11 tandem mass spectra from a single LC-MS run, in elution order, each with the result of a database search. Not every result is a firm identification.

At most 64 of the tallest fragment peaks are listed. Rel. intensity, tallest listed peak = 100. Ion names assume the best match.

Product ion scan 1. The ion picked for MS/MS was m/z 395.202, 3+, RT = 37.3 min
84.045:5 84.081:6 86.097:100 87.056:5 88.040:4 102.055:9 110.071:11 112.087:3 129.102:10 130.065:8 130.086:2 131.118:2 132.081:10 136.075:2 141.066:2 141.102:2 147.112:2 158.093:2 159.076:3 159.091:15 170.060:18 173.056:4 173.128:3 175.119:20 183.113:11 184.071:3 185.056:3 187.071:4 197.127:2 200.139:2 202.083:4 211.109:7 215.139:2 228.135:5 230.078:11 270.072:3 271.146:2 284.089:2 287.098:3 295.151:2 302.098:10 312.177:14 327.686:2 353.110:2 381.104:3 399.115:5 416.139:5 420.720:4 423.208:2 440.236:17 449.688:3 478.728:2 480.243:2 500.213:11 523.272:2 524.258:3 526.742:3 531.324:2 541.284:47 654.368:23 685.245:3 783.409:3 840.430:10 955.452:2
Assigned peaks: none made
Interpretation: no reliable match

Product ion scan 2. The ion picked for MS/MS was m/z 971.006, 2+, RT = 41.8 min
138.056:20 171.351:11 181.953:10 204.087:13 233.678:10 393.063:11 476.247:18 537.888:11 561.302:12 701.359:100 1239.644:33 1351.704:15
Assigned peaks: none made
Interpretation: none found

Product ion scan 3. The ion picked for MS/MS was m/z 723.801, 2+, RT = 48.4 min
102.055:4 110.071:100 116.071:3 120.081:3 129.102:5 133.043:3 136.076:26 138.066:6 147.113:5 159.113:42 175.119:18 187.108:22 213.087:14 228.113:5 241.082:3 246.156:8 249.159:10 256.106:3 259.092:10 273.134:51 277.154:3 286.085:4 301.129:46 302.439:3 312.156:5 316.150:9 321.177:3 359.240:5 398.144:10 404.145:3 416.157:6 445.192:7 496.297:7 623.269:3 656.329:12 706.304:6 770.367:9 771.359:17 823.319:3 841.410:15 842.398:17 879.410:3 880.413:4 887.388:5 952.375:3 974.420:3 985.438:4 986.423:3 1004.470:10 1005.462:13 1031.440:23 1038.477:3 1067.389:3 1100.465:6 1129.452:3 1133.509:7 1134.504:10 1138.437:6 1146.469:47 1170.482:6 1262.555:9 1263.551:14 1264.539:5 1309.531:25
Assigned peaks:
102.055	imm E
110.071	imm H
120.081	imm F
136.076	imm Y
175.119	y1
273.134	a2
301.129	b2
398.144	b3-H2O
416.157	b3
887.388	y7
974.420	y8
1031.440	y9
1129.452	y10-NH3
1146.469	y10
1309.531	y11
Interpretation: HYDGSYS(fo)TFGER (confidence 0.50) / HYDGSYST(fo)FGER (confidence 0.35)
These differ only in where the modification sits.
Protein's organism: Homo sapiens

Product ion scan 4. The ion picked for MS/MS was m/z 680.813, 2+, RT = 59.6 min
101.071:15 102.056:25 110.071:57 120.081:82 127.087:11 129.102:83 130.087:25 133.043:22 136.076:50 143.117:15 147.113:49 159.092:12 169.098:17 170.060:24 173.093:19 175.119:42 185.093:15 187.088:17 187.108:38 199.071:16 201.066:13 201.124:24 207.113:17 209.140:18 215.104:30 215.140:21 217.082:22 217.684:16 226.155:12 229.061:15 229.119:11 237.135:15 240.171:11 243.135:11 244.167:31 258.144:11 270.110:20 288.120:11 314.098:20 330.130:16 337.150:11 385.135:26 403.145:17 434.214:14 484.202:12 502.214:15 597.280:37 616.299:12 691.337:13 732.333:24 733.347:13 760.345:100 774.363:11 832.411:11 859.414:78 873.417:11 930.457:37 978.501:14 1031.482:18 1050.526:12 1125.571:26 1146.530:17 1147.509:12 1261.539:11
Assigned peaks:
133.043	imm C(cam)
136.076	imm Y
175.119	y1
187.108	a2
215.104	b2
270.110	internal DTA-H2O
288.120	internal DTA
330.130	b3
434.214	y3
484.202	b5-H2O
502.214	b5
597.280	y4
760.345	y5
859.414	y6
930.457	y7
1031.482	y8
1146.530	y9
Interpretation: AE(me)DTAVYYC(cam)VR (confidence 0.90)
Calculated monoisotopic mass: 1359.6129 Da
Share of listed intensity explained: 36%
Protein's organism: Homo sapiens

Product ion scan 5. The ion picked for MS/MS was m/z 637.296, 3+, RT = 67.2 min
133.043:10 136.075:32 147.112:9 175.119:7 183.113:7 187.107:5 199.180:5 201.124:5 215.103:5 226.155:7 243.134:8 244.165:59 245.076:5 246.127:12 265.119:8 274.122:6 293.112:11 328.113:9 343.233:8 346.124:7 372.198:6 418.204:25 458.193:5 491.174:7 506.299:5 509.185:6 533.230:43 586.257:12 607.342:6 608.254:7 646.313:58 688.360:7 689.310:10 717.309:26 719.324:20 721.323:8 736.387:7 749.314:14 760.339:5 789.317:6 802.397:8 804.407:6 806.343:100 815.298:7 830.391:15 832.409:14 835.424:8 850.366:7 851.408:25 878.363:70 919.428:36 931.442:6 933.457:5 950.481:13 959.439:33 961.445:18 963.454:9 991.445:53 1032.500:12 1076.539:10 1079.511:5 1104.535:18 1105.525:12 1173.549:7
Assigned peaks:
133.043	imm C(cam)
136.075	imm Y
175.119	y1
243.134	internal EL
246.127	internal LC(cam)-CO
265.119	internal YE-CO
274.122	internal LC(cam)
293.112	internal YE
418.204	y3
533.230	y4
586.257	b5
646.313	y5
721.323	a6
749.314	b6
789.317	y6-NH3
806.343	y6
850.366	a7
878.363	b7
919.428	y7
963.454	a8
991.445	b8
1076.539	a9
1104.535	b9
Interpretation: ADRDQYELLC(cam)LDNT(fo)R (confidence 0.85)
Calculated monoisotopic mass: 1908.8636 Da
Share of listed intensity explained: 56%
Protein's organism: Homo sapiens

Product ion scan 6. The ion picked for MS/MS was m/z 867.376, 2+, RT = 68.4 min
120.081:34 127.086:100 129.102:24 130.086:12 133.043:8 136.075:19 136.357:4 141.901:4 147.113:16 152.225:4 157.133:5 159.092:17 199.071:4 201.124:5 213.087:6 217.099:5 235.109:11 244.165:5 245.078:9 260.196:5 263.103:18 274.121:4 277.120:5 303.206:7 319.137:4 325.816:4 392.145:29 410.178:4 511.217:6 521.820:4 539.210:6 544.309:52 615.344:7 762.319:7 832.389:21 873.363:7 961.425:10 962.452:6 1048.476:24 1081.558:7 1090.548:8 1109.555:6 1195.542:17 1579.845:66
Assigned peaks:
120.081	imm F
129.102	y1-H2O
130.086	y1-NH3
133.043	imm C(cam)
147.113	y1
235.109	a2
245.078	internal DE
263.103	b2
277.120	internal EF
303.206	y2
392.145	b3
511.217	a4
539.210	b4
544.309	y5
615.344	y6
832.389	y8
961.425	y9
1048.476	y10
1195.542	y11
Interpretation: FDEFFSEGC(cam)APGSK(fo)K (confidence 0.55) / FDEFFSEGC(cam)APGS(fo)KK (confidence 0.30)
These differ only in where the modification sits.
Protein's organism: Homo sapiens

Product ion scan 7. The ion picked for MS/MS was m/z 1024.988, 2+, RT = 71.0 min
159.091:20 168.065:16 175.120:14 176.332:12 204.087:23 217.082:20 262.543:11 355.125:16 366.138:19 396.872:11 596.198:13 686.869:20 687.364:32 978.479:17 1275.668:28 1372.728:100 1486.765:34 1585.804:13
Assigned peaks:
175.120	y1
217.082	b2
686.869	y12²⁺
1275.668	y11
1372.728	y12
1486.765	y13
1585.804	y14
Interpretation: DTSC(cam)VNPPTVQNAYIVS(fo)R (confidence 0.20) / DTSC(cam)VNPPT(fo)VQNAYIVSR (confidence 0.15)
These differ only in where the modification sits.

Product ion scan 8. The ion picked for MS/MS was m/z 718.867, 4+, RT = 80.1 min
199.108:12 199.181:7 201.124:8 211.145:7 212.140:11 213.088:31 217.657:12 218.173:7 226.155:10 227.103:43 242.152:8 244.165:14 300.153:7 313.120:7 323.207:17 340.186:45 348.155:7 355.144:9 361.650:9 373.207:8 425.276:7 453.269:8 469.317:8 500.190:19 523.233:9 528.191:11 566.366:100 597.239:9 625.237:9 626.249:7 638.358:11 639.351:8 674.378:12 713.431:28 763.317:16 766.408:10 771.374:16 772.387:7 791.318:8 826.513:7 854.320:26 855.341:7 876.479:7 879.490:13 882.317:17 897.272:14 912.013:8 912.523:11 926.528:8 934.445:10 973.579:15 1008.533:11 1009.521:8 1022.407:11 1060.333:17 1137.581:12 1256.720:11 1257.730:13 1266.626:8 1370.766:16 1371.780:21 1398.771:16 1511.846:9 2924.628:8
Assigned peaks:
226.155	y2-H2O
244.165	y2
323.207	internal PPK
340.186	internal PEL
355.144	internal C(cam)PP
453.269	internal PELL
469.317	y4
500.190	b4
523.233	internal PPC(cam)PA
566.366	y5
597.239	b5
713.431	y6
826.513	y7
854.320	b7
973.579	y8
1022.407	b9
1398.771	y13
1511.846	y14
Interpretation: THTC(cam)PPC(cam)PAPELLGGPS(fo)VFLFPPKPK (confidence 0.40) / (fo)-THTC(cam)PPC(cam)PAPELLGGPSVFLFPPKPK (confidence 0.15) / T(fo)HTC(cam)PPC(cam)PAPELLGGPSVFLFPPKPK (confidence 0.10) / THT(fo)C(cam)PPC(cam)PAPELLGGPSVFLFPPKPK (confidence 0.10)
These differ only in where the modification sits.

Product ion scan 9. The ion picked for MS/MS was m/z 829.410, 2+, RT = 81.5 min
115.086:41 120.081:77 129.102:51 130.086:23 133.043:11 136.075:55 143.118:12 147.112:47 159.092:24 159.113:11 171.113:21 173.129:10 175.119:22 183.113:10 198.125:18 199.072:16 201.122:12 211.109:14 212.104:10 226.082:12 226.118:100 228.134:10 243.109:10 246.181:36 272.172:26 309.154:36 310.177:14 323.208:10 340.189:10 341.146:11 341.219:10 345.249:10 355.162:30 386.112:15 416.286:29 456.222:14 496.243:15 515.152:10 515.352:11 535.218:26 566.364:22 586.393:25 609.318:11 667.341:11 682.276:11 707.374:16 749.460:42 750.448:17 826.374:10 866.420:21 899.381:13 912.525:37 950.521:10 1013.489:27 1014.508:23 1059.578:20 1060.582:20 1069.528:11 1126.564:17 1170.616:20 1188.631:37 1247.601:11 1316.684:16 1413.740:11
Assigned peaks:
120.081	imm F
129.102	y1-H2O
130.086	y1-NH3
136.075	imm Y
147.112	y1
246.181	y2
341.146	internal DPQ
341.219	internal AVAV
345.249	y3
355.162	internal PQT(fo)
416.286	y4
515.352	y5
586.393	y6
707.374	y12²⁺
749.460	y7
912.525	y8
1059.578	y9
1060.582	y9 iso1
1170.616	y10-H2O
1188.631	y10
1316.684	y11
1413.740	y12
Interpretation: EDPQT(fo)FYYAVAVVK (confidence 0.90)
Calculated monoisotopic mass: 1656.8035 Da
Share of listed intensity explained: 46%
Protein's organism: Homo sapiens

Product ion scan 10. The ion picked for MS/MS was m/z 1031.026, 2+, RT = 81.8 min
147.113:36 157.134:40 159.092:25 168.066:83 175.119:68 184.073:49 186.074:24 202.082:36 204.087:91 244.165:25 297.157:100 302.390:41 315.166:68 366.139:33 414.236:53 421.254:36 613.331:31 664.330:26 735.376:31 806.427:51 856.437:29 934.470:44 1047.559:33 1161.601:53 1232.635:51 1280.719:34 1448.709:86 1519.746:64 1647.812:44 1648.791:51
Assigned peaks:
175.119	y1
184.073	b2-H2O
202.082	b2
297.157	b3-H2O
315.166	b3
414.236	b4
421.254	y3
613.331	b6
735.376	y6
806.427	y7
934.470	y8
1047.559	y9
1161.601	y10
1232.635	y11
1448.709	y13
1519.746	y14
1647.812	y15
Interpretation: (cam)-GSLVQASEANLQAAQDFVR (confidence 0.75)

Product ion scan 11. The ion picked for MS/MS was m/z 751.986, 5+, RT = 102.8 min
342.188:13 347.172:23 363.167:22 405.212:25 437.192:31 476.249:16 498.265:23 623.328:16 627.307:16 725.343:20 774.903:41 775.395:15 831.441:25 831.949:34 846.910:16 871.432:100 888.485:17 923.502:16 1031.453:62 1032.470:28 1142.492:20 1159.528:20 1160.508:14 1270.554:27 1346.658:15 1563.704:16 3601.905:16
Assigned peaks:
347.172	internal FAQ
363.167	internal AQY
405.212	internal QYL
476.249	internal AQYL
498.265	y4
627.307	y5
775.395	b13²⁺
831.949	b14²⁺
871.432	y7
888.485	b15²⁺
1031.453	y8
1142.492	y9-NH3
1159.528	y9
1270.554	y10-NH3
1563.704	y12
Interpretation: FK(cm)DLGEENFKALVLIAFAQYLQQC(cam)PFEDHVK (confidence 0.20) / FKDLGEENFK(cm)ALVLIAFAQYLQQC(cam)PFEDHVK (confidence 0.15)
These differ only in where the modification sits.

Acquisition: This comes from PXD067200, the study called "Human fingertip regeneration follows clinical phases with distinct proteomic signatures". Organism: Homo sapiens. For digestion, trypsin was used. Instrument: Q Exactive HF.